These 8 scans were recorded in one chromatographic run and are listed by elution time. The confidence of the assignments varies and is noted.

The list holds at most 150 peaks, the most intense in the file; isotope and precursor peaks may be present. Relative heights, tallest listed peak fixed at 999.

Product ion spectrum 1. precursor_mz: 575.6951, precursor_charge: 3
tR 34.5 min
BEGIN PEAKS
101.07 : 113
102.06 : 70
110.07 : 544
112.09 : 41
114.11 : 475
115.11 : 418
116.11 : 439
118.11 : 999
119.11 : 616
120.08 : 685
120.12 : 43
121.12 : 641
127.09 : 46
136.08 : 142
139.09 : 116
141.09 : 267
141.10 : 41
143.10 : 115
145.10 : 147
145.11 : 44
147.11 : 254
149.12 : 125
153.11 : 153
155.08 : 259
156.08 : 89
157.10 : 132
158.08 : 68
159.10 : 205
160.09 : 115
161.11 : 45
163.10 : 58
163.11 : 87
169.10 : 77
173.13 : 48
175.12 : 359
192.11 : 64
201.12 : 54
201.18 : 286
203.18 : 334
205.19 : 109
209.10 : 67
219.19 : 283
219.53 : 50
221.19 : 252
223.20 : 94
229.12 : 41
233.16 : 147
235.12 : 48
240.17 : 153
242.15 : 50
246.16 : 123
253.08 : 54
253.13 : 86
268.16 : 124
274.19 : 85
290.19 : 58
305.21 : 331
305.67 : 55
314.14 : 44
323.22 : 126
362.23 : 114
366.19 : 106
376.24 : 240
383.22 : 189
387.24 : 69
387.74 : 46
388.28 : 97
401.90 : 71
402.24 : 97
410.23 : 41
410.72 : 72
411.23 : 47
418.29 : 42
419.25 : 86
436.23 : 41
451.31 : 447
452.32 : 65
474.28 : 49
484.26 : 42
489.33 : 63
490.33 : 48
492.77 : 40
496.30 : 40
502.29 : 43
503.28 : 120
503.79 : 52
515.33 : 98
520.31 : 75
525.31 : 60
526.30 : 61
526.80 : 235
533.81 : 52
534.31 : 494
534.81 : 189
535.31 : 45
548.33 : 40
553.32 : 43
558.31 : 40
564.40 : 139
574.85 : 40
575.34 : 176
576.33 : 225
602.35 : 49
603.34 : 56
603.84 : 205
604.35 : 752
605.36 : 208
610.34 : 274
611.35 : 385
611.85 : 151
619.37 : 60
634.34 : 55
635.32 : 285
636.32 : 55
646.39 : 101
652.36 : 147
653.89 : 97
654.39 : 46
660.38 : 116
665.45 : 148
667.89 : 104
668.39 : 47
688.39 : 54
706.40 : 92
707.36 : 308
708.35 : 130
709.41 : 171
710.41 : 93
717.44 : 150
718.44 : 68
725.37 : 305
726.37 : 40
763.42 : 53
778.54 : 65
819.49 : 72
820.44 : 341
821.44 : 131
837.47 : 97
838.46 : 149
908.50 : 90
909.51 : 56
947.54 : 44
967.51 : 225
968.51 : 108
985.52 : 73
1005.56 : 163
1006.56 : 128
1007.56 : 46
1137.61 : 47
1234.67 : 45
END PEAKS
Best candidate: K[iTRAQ8plex]GESLQLTLK[iTRAQ8plex]
Reliability: highly likely
Other contenders: n/a
Matched intensity: 23% | Observed mass: 1724.063 Da
Fragment ions:
101.07,immonium Q
102.06,immonium E
114.11,reporter ion
115.11,reporter ion
116.11,reporter ion
118.11,reporter ion
119.11,reporter ion
120.12,reporter ion
121.12,reporter ion
274.19,y2-NH3^2
451.31,y1
452.32,y1 M+1
474.28,b6^2
490.33,b2
564.40,y2
602.35,b3-NH3
619.37,b3
665.45,y3
688.39,b4-H2O
706.40,b4
778.54,y4
819.49,b5
947.54,b6

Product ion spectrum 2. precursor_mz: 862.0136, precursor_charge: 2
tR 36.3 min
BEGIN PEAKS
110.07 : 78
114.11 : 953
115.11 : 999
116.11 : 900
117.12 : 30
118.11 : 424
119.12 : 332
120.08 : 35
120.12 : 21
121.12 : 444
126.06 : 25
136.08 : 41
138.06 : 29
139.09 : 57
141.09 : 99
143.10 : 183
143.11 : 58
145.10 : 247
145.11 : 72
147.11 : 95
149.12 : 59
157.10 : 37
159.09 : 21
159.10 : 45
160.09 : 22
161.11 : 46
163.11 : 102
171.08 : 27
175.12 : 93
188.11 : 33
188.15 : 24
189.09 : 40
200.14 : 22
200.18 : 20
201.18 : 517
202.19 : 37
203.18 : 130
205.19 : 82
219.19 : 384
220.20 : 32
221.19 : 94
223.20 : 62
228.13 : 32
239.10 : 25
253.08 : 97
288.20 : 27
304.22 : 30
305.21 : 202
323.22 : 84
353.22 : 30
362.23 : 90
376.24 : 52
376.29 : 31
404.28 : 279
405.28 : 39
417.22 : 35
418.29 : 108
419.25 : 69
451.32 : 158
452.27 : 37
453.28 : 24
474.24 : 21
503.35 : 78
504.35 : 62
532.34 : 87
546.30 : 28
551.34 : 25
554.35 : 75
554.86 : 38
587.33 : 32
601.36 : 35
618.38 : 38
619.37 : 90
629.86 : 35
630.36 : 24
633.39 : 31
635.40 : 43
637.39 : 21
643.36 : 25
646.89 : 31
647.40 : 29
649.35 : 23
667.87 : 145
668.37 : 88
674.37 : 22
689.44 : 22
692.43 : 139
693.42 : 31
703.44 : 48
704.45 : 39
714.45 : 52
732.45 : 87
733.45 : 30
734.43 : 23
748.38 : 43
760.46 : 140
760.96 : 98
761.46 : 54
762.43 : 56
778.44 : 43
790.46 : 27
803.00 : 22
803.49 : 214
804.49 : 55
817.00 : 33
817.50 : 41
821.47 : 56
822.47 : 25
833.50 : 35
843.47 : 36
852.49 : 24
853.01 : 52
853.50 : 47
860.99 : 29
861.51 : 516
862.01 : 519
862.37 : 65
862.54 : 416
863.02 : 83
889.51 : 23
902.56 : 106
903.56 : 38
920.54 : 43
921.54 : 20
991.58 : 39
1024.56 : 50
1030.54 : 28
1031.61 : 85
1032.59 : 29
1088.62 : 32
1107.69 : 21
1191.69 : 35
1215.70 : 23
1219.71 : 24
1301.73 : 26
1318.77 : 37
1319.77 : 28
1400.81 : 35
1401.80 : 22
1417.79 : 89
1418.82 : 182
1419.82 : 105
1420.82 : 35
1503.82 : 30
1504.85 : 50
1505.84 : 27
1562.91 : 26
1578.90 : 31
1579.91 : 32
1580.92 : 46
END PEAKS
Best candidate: [iTRAQ8plex]-GGLSLAVEGPSK[iTRAQ8plex]
Reliability: almost certain
Other contenders: n/a
Matched intensity: 45% | Observed mass: 1722.013 Da
Fragment ions:
114.11,reporter ion
115.11,reporter ion
116.11,reporter ion
117.12,reporter ion
118.11,reporter ion
119.12,reporter ion
120.12,reporter ion
121.12,reporter ion
362.23,b1
419.25,b2
451.32,y1
532.34,b3
587.33,y9-H2O^2
601.36,b4-H2O
618.38,y3-NH3
619.37,b4
635.40,y3
692.43,y4
714.45,b5-H2O
732.45,b5
733.45,b5 M+1
803.49,b6
804.49,b6 M+1
821.47,y5
822.47,y5 M+1
853.01,parent-H2O^2
853.50,parent-NH3^2
862.01,parent^2
902.56,b7
920.54,y6
921.54,y6 M+1
991.58,y7
1031.61,b8
1088.62,b9
1191.69,y9

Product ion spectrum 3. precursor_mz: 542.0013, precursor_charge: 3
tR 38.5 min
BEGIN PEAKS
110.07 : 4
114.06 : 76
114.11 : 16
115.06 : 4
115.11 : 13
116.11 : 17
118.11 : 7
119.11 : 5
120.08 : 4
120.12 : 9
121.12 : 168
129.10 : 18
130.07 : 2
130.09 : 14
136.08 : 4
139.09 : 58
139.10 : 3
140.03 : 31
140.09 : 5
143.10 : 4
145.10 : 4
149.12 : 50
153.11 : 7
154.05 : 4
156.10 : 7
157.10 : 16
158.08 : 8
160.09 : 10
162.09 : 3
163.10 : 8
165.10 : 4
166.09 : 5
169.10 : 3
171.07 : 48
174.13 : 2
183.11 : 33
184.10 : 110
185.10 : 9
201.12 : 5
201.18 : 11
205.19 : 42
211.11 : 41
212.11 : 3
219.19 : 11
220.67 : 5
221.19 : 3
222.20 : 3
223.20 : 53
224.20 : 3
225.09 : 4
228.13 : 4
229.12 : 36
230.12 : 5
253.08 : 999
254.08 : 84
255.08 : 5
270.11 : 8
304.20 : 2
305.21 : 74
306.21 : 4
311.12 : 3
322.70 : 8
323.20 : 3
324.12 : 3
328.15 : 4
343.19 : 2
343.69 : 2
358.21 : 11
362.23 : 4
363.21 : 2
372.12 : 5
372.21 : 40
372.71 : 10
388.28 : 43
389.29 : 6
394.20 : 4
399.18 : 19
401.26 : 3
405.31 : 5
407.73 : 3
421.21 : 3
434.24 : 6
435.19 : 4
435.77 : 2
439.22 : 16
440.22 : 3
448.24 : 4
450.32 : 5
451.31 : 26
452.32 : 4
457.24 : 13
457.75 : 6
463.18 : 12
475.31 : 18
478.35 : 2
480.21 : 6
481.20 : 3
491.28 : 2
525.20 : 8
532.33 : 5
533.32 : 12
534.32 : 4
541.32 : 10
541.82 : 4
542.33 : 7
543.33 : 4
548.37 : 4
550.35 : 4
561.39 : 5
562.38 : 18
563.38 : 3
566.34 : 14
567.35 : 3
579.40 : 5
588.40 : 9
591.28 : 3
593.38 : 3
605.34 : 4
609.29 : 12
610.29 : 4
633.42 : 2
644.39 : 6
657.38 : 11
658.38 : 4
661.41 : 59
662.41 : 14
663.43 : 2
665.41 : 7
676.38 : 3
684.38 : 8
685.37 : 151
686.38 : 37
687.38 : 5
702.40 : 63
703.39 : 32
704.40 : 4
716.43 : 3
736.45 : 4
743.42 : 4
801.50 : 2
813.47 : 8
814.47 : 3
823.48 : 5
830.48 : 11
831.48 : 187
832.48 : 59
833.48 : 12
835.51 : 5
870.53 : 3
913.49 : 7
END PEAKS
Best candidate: [iTRAQ8plex]-GILNVSAVDK[iTRAQ8plex]
Reliability: less likely
Other contenders: n/a
Observed mass: 1622.982 Da
Fragment ions:
114.11,reporter ion
115.11,reporter ion
116.11,reporter ion
118.11,reporter ion
119.11,reporter ion
120.12,reporter ion
121.12,reporter ion
362.23,b1
451.31,y1
452.32,y1 M+1
475.31,b2
566.34,y2
567.35,y2 M+1
588.40,b3
665.41,y3
736.45,y4
801.50,b5
823.48,y5
870.53,b6-H2O

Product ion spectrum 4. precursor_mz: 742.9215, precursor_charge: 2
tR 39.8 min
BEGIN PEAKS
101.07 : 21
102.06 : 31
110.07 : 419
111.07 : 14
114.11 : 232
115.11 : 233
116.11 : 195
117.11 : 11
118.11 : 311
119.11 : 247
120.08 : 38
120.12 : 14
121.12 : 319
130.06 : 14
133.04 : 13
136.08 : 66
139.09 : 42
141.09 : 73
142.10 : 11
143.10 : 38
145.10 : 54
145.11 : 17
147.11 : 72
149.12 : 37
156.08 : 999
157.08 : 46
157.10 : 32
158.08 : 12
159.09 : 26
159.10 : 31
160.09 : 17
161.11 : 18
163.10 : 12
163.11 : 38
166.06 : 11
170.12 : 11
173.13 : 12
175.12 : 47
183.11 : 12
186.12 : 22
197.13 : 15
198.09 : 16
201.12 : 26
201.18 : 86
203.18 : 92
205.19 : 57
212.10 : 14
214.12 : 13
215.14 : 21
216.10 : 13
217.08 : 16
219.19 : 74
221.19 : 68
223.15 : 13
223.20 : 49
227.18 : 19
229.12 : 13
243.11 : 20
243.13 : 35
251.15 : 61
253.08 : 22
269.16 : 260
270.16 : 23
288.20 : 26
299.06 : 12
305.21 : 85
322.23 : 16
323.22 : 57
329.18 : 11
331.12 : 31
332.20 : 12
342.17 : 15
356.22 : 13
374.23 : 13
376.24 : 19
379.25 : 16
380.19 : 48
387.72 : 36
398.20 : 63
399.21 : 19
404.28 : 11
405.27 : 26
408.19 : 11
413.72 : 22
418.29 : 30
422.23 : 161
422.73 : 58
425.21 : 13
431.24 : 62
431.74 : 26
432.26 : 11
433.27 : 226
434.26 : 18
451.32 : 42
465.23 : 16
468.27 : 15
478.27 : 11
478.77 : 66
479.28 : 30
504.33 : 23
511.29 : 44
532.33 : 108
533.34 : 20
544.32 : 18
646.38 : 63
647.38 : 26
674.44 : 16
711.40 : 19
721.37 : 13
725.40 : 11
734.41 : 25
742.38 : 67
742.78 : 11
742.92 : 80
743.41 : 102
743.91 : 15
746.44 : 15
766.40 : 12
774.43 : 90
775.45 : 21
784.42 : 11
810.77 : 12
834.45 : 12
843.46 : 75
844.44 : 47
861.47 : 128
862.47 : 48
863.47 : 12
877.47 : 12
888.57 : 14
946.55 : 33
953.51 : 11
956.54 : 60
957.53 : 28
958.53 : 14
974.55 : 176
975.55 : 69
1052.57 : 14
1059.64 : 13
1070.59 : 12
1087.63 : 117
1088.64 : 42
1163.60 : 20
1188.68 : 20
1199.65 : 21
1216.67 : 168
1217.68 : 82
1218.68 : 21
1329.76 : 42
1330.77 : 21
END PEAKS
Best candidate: [iTRAQ8plex]-QVNQSLLELH
Reliability: almost certain
Other contenders: n/a
Matched intensity: 69% | Observed mass: 1483.828 Da
Fragment ions:
101.07,immonium Q
102.06,immonium E
110.07,immonium H
111.07,immonium H M+1
114.11,reporter ion
115.11,reporter ion
116.11,reporter ion
117.11,reporter ion
118.11,reporter ion
119.11,reporter ion
120.12,reporter ion
121.12,reporter ion
156.08,y1
157.08,y1 M+1
173.13,int. SL-CO
183.11,int. SL-H2O
186.12,int. VN-CO
198.09,int. QS-H2O
201.12,int. SL
214.12,int. VN
215.14,int. LE-CO
216.10,int. QS
227.18,int. LL
243.11,int. NQ
243.13,int. LE
251.15,y2-H2O
269.16,y2
270.16,y2 M+1
329.18,int. QSL
342.17,int. VNQ
356.22,int. LLE
380.19,y3-H2O
398.20,y3
399.21,y3 M+1
405.27,a1
433.27,b1
504.33,a2
511.29,y4
532.33,b2
533.34,b2 M+1
646.38,b3
647.38,b3 M+1
711.40,y6
734.41,parent-NH3^2
742.92,parent^2
774.43,b4
843.46,b5-H2O
844.44,b5-NH3
861.47,b5
862.47,b5 M+1
863.47,b5 M+2
946.55,a6
953.51,y8
956.54,b6-H2O
957.53,b6-H2O M+1
974.55,b6
975.55,b6 M+1
1052.57,y9
1059.64,a7
1070.59,b7-NH3
1087.63,b7
1088.64,b7 M+1
1188.68,a8
1199.65,b8-NH3
1216.67,b8
1217.68,b8 M+1
1218.68,b8 M+2
1329.76,b9
1330.77,b9 M+1

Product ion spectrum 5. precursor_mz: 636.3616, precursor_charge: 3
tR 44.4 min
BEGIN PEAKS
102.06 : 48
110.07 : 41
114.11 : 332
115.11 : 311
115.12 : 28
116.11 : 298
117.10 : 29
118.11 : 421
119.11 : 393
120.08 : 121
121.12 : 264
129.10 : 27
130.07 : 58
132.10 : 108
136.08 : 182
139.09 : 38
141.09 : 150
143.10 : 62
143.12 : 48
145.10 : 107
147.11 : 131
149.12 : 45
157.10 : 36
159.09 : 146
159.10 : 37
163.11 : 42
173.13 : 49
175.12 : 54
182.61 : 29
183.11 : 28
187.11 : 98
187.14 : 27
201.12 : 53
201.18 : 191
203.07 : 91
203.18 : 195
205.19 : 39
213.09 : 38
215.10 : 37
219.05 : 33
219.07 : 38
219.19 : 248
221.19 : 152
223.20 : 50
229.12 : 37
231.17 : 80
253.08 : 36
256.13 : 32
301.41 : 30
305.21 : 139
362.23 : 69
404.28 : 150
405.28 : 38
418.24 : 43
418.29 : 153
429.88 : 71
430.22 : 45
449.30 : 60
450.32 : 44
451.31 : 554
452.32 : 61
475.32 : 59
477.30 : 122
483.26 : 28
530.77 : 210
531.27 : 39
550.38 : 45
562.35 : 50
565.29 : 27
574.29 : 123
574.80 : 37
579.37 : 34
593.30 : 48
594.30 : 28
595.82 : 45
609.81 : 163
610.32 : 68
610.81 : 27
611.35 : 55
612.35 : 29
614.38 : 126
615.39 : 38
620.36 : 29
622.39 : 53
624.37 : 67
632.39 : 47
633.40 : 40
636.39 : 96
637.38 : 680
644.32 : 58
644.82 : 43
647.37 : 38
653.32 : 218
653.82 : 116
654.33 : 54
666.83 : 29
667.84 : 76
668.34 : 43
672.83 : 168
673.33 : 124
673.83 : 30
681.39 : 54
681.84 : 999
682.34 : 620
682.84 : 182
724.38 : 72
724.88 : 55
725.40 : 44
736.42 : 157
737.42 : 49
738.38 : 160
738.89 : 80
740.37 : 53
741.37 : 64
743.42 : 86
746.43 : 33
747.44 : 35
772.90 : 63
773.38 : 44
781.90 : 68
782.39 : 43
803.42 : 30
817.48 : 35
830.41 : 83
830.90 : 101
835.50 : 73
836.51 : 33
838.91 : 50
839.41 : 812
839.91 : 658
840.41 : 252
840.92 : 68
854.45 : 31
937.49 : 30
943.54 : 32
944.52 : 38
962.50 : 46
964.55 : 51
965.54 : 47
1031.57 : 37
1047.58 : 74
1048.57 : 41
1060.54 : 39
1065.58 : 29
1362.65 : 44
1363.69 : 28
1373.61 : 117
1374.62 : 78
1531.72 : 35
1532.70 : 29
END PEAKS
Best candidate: [iTRAQ8plex]-IGFNVETVEYK[iTRAQ8plex]
Reliability: almost certain
Other contenders: n/a
Matched intensity: 25% | Observed mass: 1906.063 Da
Fragment ions:
102.06,immonium E
114.11,reporter ion
115.11,reporter ion
115.12,reporter ion
116.11,reporter ion
117.10,reporter ion
118.11,reporter ion
119.11,reporter ion
121.12,reporter ion
136.08,immonium Y
418.29,b1
451.31,y1
452.32,y1 M+1
475.32,b2
614.38,y2
622.39,b3
725.40,y3-H2O
736.42,b4
743.42,y3
817.48,b5-H2O
835.50,b5
836.51,b5 M+1
943.54,y5
964.55,b6
965.54,b6 M+1
1047.58,b7-H2O
1048.57,b7-NH3
1065.58,b7

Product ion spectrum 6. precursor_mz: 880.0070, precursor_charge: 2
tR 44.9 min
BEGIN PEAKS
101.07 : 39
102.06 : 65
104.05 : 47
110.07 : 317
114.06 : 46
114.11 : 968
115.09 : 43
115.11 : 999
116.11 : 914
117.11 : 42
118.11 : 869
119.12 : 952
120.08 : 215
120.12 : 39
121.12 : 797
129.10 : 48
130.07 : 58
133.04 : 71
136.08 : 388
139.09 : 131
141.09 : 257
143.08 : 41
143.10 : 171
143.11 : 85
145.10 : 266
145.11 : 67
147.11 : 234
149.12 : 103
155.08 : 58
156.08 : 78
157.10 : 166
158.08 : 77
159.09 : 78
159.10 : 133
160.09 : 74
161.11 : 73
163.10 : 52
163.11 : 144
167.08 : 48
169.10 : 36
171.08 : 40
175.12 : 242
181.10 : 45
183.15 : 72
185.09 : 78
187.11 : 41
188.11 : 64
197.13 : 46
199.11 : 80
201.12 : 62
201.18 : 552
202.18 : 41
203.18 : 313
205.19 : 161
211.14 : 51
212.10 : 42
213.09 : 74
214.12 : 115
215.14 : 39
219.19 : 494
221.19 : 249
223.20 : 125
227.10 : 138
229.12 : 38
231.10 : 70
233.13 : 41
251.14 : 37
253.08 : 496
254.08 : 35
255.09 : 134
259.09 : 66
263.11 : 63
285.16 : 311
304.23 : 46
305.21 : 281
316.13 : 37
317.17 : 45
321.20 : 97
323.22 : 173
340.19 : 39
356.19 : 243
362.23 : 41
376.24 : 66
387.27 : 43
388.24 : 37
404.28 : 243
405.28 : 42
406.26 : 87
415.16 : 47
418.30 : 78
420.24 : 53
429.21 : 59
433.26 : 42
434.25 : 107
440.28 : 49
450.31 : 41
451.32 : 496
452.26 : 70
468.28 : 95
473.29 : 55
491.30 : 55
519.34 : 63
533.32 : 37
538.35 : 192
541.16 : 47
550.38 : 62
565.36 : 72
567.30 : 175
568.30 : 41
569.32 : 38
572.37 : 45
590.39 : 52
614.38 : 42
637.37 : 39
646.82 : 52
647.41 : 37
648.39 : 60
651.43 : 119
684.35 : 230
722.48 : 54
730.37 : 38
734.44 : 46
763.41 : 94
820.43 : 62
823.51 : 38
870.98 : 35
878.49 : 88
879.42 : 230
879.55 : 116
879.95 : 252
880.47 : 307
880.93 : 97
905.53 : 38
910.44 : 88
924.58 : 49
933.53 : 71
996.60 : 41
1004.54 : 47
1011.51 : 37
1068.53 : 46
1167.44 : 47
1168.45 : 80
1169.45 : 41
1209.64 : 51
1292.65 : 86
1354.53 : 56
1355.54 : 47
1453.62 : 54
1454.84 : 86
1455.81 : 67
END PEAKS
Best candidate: [iTRAQ8plex]-TIEDGIFEVK[iTRAQ8plex]
Reliability: highly likely
Other contenders: n/a
Matched intensity: 33% | Observed mass: 1757.999 Da
Fragment ions:
102.06,immonium E
114.11,reporter ion
115.11,reporter ion
116.11,reporter ion
117.11,reporter ion
118.11,reporter ion
119.12,reporter ion
120.12,reporter ion
121.12,reporter ion
406.26,b1
451.32,y1
519.34,b2
550.38,y2
648.39,b3
763.41,b4
820.43,b5
933.53,b6
996.60,y6
1209.64,b8

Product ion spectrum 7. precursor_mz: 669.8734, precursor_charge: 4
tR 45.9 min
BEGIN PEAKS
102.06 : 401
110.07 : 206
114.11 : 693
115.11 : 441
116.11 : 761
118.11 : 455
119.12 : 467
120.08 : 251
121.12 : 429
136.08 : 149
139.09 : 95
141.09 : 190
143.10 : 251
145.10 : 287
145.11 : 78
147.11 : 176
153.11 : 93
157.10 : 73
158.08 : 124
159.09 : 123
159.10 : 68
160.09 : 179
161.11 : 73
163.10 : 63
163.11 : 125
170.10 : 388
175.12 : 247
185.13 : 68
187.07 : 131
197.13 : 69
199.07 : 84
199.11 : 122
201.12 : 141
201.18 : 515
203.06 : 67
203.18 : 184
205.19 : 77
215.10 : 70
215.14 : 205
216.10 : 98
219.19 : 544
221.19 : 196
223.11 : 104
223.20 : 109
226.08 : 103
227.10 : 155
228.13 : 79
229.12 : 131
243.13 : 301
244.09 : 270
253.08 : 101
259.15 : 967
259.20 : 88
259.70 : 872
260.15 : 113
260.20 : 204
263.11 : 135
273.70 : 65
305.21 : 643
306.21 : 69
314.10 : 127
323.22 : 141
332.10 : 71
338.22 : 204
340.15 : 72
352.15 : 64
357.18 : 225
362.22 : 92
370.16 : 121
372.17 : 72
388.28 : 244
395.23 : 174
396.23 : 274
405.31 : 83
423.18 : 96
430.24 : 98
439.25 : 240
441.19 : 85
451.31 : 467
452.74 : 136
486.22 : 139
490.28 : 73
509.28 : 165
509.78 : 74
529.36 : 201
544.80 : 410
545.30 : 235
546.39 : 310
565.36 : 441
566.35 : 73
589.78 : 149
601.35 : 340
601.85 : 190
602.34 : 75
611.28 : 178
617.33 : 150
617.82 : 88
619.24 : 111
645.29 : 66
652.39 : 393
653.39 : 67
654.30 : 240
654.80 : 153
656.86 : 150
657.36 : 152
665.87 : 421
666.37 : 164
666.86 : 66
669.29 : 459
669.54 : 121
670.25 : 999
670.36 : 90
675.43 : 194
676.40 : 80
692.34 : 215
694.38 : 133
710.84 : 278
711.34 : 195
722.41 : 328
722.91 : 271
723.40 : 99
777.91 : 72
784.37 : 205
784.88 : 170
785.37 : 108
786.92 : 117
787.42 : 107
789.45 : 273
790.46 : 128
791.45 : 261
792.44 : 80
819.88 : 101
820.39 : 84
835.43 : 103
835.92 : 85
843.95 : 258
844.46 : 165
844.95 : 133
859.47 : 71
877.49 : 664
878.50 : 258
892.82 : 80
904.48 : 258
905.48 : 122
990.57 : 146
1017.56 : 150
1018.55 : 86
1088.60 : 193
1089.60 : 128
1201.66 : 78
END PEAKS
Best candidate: K[iTRAQ8plex]LESDINELEIALDHSNK[iTRAQ8plex]
Reliability: almost certain
Other contenders: n/a
Matched intensity: 47% | Observed mass: 2675.464 Da
Fragment ions:
102.06,immonium E
110.07,immonium H
114.11,reporter ion
115.11,reporter ion
116.11,reporter ion
118.11,reporter ion
119.12,reporter ion
121.12,reporter ion
273.70,b2^2
305.21,tag ion
306.21,tag ion M+1
338.22,b3^2
357.18,int. INE
395.23,y4^2
405.31,a1
430.24,b5-H2O^2
439.25,b5^2
451.31,y1
452.74,y5^2
486.22,int. NELE
509.28,y6^2
509.78,y6^2 M+1
529.36,b2-NH3
544.80,y7^2
545.30,y7^2 M+1
546.39,b2
565.36,y2
601.35,y8^2
601.85,y8^2 M+1
617.33,b8^2
652.39,y3
656.86,y9-H2O^2
657.36,y9-NH3^2
665.87,y9^2
666.37,y9^2 M+1
666.86,y9^2 M+2
675.43,b3
722.41,y10^2
722.91,y10^2 M+1
777.91,y11-H2O^2
789.45,y4
790.46,y4 M+1
835.43,y12-NH3^2
835.92,y12-NH3^2 M+1
843.95,y12^2
844.46,y12^2 M+1
844.95,y12^2 M+2
877.49,b5
878.50,b5 M+1
904.48,y5
905.48,y5 M+1
990.57,b6
1017.56,y6
1088.60,y7
1089.60,y7 M+1

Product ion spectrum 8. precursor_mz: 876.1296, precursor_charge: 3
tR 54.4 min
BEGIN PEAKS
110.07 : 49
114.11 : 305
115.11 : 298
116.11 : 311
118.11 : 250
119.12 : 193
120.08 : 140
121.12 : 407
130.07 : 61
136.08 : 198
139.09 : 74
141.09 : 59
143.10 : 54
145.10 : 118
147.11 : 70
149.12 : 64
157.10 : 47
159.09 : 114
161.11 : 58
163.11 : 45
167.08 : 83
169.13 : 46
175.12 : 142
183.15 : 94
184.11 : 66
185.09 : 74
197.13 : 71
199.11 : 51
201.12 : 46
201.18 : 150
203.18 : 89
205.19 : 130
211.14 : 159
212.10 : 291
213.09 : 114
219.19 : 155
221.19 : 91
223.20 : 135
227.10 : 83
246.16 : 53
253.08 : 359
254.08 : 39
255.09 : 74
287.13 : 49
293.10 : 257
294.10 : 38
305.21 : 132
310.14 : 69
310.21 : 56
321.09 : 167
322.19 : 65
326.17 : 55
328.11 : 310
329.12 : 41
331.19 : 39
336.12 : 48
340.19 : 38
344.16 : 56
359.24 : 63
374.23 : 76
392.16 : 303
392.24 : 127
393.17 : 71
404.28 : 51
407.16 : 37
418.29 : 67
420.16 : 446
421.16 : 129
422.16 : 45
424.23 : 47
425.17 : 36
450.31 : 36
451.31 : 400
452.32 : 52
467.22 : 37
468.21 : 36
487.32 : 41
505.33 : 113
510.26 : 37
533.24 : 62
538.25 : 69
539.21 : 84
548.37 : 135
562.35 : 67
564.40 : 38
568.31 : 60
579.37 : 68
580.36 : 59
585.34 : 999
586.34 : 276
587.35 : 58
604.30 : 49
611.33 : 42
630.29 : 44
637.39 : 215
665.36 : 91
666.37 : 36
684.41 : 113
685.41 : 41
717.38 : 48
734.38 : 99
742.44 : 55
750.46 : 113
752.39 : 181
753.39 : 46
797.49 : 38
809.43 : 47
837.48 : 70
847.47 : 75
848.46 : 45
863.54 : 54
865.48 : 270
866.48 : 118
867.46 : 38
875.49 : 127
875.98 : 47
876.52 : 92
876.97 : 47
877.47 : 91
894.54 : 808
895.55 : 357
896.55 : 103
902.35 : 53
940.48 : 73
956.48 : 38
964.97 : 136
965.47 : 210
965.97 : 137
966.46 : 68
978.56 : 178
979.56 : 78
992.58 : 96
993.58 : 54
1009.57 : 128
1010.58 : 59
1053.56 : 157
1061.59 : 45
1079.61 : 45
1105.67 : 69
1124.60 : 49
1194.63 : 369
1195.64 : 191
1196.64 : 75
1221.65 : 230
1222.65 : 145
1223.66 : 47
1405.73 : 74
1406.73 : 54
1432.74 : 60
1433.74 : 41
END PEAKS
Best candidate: [iTRAQ8plex]-SIC[Carbamidomethyl]SLLTDPNPDDPLVPEIAR
Reliability: almost certain
Other contenders: n/a
Matched intensity: 49% | Observed mass: 2625.367 Da
Fragment ions:
114.11,reporter ion
115.11,reporter ion
116.11,reporter ion
118.11,reporter ion
119.12,reporter ion
121.12,reporter ion
175.12,y1
246.16,y2
310.21,int. PLV
326.17,int. DPL
328.11,int. PDD
329.12,int. PDD M+1
340.19,int. PEI
359.24,y3
392.24,b1
487.32,b2-H2O
505.33,b2
538.25,int. PDDPL
539.21,int. PNPDD
568.31,y5-NH3
585.34,y5
586.34,y5 M+1
587.35,y5 M+2
611.33,y11^2
665.36,b3
684.41,y6
685.41,y6 M+1
734.38,b4-H2O
752.39,b4
753.39,b4 M+1
797.49,y7
837.48,a5
847.47,b5-H2O
865.48,b5
866.48,b5 M+1
894.54,y8
895.55,y8 M+1
896.55,y8 M+2
978.56,b6
979.56,b6 M+1
1009.57,y9
1010.58,y9 M+1
1061.59,b7-H2O
1079.61,b7
1124.60,y10
1194.63,b8
1195.64,b8 M+1
1196.64,b8 M+2
1221.65,y11
1222.65,y11 M+1
1223.66,y11 M+2
1405.73,b10
1406.73,b10 M+1
1432.74,y13
1433.74,y13 M+1

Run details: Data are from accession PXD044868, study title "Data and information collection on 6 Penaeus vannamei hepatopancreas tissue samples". Origin (species): Penaeus vannamei. Recorded for this sample: material: hepatopancreas; treatment: white spot syndrome virus infection; time: 12 h post infection. Cleavage enzyme: trypsin. Measured on Q Exactive HF.